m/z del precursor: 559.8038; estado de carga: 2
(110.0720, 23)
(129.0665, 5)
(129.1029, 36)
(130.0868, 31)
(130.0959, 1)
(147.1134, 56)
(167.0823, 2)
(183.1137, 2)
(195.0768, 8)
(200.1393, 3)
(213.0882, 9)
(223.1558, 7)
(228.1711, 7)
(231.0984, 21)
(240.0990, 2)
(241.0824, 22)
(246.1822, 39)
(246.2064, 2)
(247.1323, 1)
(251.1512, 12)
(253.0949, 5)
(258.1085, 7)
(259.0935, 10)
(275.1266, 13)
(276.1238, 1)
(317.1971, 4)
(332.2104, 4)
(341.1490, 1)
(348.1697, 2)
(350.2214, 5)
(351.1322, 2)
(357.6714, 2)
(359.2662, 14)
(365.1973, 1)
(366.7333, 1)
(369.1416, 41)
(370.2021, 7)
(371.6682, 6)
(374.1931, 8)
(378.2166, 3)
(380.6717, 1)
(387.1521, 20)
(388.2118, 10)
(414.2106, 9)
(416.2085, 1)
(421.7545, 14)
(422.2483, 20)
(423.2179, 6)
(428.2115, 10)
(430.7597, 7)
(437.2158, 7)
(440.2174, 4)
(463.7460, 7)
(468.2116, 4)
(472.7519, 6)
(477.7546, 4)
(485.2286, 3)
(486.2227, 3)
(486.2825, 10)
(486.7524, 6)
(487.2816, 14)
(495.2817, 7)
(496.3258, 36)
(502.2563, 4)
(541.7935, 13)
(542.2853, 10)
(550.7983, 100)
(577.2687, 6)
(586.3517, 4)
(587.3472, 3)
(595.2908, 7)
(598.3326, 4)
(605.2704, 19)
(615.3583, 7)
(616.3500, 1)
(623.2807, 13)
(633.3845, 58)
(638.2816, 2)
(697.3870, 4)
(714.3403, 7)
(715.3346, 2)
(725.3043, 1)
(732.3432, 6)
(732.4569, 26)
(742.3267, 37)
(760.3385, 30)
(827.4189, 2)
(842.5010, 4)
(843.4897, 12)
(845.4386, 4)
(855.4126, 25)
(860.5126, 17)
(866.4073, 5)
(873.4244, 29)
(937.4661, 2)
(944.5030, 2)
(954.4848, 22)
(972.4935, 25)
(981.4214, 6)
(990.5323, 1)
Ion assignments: y1+ 147.1134 | y2+ 246.1822 | y3+ 359.2662 | y4+ 496.3258 | y5+ 633.3845 | y5++ 317.1971 | y6+ 732.4569 | y6++ 366.7333 | y7+ 860.5126 | y7++ 430.7597 | y8++ 495.2817 | b2+ 259.0935 | b3+ 387.1521 | b4+ 486.2227 | b5+ 623.2807 | b6+ 760.3385 | b6++ 380.6717 | b7+ 873.4244 | b7++ 437.2158 | b8+ 972.4935 | b8++ 486.7524 | y1-H2O+ 129.1029 | y1-NH3+ 130.0868 | y2-H2O+ 228.1711 | y7-NH3+ 843.4897 | y7-NH3++ 422.2483 | b2-H2O+ 241.0824 | b3-H2O+ 369.1416 | b4-H2O+ 468.2116 | b5-H2O+ 605.2704 | b6-H2O+ 742.3267 | b6-H2O++ 371.6682 | b7-H2O+ 855.4126 | b7-H2O++ 428.2115 | b8-H2O+ 954.4848 | a2+ 231.0984 | a6+ 732.3432 | a8+ 944.5030 | precursor-H2O++ 550.7983 | HI-CO internal 223.1558 | EQ-H2O internal 240.0990 | HH-CO internal 247.1323 | HI internal 251.1512 | EQ internal 258.1085 | HH internal 275.1266 | HIV internal 350.2214 | QVH internal 365.1973 | VHH internal 374.1931 | HHI internal 388.2118 | VHHI internal 487.2816 | QVHH internal 502.2563 | imm H 110.0720
Putative IDs:
1. EEQVHHIVK (secure, 99%)
PTMs: none; Calculated monoisotopic mass: 1117.5880 Da; Matched intensity: 81%; Observed mass: 1117.593 Da

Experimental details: Sample: Homo sapiens. Spectra were acquired by HCD fragmentation.